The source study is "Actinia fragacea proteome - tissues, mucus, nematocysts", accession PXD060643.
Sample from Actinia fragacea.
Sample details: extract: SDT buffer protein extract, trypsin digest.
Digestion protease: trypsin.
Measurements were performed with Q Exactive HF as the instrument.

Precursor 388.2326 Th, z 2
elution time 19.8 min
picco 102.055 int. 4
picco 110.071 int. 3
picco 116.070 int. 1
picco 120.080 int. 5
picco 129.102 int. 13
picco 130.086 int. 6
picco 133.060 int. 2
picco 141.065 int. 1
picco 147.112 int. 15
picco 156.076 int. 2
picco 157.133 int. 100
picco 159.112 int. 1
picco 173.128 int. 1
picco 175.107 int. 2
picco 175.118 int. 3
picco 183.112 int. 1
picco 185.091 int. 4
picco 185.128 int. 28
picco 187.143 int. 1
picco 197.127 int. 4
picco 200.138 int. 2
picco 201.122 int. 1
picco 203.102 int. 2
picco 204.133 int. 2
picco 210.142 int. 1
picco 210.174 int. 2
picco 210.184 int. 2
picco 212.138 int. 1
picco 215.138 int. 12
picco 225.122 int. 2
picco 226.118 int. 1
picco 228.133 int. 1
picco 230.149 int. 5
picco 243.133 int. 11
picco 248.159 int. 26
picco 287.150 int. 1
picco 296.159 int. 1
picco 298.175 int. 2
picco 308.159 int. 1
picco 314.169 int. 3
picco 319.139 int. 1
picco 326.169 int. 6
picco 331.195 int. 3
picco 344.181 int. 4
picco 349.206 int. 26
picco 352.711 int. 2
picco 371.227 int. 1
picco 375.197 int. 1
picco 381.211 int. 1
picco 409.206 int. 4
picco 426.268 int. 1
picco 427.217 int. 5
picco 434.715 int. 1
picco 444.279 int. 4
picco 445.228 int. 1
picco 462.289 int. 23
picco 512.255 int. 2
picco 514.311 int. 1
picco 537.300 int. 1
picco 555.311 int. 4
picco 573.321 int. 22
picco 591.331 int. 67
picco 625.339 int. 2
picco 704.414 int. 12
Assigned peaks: 102.055: immonium E, 129.102: y1-18, 130.086: y1-17, 147.112: y1, 157.133: a2, 175.107: int. TT-28, 185.091: int. TT-18, 185.128: b2, 187.143: int. LT-28, 197.127: int. LT-18, 203.102: int. TT, 215.138: int. LT, 225.122: int. LE-18, 230.149: y2-18, 243.133: int. LE, 248.159: y2, 296.159: b3-18, 314.169: b3, 326.169: int. ELT-18, 331.195: y3-18, 344.181: int. ELT, 349.206: y3, 352.711: y6(2+), 444.279: y4-18, 445.228: int. ELTT, 462.289: y4, 573.321: y5-18, 591.331: y5, 704.414: y6
Best match: ALELTTK
Confidence in the match: 99%
Mods: none
Chemical formula: C34H62N8O12
Calculated monoisotopic mass: 774.4487 Da
Precursor mass error: +2.5 ppm
Explained intensity: 86%
Backbone bonds with an ion: 6 of 6
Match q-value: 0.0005